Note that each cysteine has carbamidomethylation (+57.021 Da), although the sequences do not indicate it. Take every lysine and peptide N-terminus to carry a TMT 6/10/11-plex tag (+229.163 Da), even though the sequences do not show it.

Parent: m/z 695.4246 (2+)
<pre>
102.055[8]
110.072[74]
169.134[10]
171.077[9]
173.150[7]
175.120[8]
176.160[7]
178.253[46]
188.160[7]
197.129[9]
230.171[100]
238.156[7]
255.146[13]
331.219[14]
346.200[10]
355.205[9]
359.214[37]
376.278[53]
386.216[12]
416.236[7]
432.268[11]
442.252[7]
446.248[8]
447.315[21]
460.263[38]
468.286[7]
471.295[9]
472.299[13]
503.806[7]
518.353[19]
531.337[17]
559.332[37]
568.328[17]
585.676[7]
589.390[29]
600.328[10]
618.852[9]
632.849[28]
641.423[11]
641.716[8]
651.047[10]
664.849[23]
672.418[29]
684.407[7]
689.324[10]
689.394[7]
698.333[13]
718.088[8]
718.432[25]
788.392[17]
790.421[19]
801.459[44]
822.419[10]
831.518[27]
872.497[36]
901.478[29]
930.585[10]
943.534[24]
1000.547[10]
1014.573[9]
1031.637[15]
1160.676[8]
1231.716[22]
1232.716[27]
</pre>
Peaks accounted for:
| m/z | ion |
|---|---|
| 376.278 | y1 +K |
| 447.315 | y2 +A |
| 518.353 | y3 +A |
| 589.390 | y4 +A |
| 718.432 | y5 +E |
| 831.518 | y6 +L |
| 930.585 | y7 +V |
| 1031.637 | y8 +T |
| 359.214 | b1 +E |
| 460.263 | b2 +T |
| 559.332 | b3 +V |
| 672.418 | b4 +L |
| 801.459 | b5 +E |
| 872.497 | b6 +A |
| 943.534 | b7 +A |
| 1014.573 | b8 +A |
| 442.252 | b2-H2O |
| 331.219 | a1 |
| 432.268 | a2 |
| 531.337 | a3 |
| 102.055 | immonium E |
| 230.171 | intact tag |
Peptide: ETVLEAAAK
Estimated confidence: 0.99
Modified residues: only the fixed ones | Calculated monoisotopic mass: 1388.8281 Da | Precursor error: +4.7 ppm | Explained intensity: 51% | Bond coverage: 8 of 8 | Protein's organism: Desulfitobacterium hafniense
Probably mixed in: RPQM[+15.9949]GAIAEELSDHVIVTSDNPR, 4+, precursor 695.86. Ions: y1 175.120, y3 386.216, y6 689.324, y7 788.392, y8 901.478, y9 1000.547

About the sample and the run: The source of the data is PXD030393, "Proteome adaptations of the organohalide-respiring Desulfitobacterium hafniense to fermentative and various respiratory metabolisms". The sample was obtained from Desulfitobacterium hafniense DCB-2. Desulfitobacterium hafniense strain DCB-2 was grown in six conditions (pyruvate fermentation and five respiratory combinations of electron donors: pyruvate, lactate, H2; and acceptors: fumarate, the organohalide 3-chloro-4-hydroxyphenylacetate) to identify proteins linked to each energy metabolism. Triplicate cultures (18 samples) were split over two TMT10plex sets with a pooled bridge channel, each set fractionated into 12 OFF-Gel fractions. Recorded for this sample: strain: DCB-2; material: cells; extract: OFF-Gel peptide fraction; fraction: 03. Protease: trypsin. Acquisition details: instrument Orbitrap Fusion Lumos, fragmentation HCD.